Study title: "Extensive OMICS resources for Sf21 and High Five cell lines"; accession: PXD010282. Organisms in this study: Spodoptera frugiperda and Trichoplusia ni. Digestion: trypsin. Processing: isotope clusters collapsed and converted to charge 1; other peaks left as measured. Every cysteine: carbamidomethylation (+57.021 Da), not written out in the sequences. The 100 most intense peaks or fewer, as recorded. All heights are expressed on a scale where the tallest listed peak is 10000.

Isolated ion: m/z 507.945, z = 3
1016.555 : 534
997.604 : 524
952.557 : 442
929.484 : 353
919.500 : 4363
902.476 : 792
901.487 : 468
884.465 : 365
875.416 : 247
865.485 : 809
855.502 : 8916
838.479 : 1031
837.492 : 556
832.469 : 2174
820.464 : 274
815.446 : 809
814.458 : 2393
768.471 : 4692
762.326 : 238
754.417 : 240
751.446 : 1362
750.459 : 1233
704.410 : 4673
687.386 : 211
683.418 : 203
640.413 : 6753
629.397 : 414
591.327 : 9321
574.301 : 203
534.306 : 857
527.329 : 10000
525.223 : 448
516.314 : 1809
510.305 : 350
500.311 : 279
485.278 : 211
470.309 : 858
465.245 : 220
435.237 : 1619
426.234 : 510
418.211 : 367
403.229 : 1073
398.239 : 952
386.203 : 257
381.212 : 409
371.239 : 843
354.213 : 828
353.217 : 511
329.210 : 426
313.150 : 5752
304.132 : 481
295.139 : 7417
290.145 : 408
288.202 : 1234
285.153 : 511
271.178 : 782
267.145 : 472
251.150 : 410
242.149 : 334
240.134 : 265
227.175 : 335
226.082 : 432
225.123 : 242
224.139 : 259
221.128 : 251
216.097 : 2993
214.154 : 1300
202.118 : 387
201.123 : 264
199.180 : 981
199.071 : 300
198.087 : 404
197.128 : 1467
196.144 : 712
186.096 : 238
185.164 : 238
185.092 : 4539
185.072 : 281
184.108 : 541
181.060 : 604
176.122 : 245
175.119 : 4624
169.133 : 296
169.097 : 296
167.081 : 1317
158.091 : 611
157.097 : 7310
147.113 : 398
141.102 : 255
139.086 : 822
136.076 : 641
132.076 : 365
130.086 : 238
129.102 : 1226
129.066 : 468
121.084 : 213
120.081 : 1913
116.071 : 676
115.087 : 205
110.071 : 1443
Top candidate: NCLHPASLILIDR (prob. 0.90)
Formula: C66H112N20O19S
Matched intensity: 9%
Annotated peaks:
immonium H: 110.071
y1-NH3: 158.091
y1: 175.119
y1 iso1: 176.122
y3++: 202.118
y2: 290.145
y3-NH3: 386.203
y3: 403.229
y4: 516.314
b4: 525.223
y5: 629.397
b8-H2O: 875.416
y9: 997.604